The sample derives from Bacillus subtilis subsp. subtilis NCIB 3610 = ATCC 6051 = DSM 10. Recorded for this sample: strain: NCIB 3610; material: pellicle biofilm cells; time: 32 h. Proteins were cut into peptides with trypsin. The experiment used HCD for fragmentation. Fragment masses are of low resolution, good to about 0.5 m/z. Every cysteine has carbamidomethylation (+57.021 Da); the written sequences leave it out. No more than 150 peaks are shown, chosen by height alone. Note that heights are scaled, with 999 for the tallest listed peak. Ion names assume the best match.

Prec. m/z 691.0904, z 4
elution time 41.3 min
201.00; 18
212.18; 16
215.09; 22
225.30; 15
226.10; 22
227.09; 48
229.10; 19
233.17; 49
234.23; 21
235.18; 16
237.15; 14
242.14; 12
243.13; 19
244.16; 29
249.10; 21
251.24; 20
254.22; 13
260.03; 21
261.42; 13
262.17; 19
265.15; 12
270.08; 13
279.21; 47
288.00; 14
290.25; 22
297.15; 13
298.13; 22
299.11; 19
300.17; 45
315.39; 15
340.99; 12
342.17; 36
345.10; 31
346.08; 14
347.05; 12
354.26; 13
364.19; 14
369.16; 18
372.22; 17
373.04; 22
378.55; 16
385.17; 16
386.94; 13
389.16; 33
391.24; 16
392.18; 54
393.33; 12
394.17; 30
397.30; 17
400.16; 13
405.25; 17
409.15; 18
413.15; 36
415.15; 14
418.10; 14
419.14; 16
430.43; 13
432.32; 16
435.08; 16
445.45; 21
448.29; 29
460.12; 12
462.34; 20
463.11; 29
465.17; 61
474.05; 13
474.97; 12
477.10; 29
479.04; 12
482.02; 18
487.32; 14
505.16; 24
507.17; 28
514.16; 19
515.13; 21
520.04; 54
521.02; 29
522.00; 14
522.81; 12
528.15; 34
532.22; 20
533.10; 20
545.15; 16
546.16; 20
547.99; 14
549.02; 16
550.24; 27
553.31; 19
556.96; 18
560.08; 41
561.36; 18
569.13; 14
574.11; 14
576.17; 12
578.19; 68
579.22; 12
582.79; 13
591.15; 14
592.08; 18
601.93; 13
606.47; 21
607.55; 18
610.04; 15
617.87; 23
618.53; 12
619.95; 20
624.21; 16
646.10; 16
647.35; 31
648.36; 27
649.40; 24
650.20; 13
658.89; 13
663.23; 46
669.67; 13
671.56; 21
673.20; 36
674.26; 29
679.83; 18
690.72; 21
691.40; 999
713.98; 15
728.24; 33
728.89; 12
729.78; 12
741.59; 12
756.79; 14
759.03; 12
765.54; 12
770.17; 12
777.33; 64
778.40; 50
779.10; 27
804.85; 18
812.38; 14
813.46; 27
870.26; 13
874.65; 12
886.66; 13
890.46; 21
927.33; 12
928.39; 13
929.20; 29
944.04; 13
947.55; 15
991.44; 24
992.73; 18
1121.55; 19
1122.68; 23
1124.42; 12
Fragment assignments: 290.25 -> y2 | 389.16 -> y3 | 520.04 -> y4 | 550.24 -> b10^2+ | 671.56 -> b12^2+ | 728.24 -> b13^2+ | 777.33 -> y6 | 890.46 -> y7 | 929.20 -> y16^2+ | 991.44 -> y8 | 1121.55 -> b20^2+
Match: VGKPHCPEHGIEITSQTIEQMVDR (99%)
Explained intensity: 8%; Cleavages seen: 10 of 23; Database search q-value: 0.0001; From protein: UvrABC system protein A (uvrA, O34863); Residues: 117-140; Taxon: Bacillus subtilis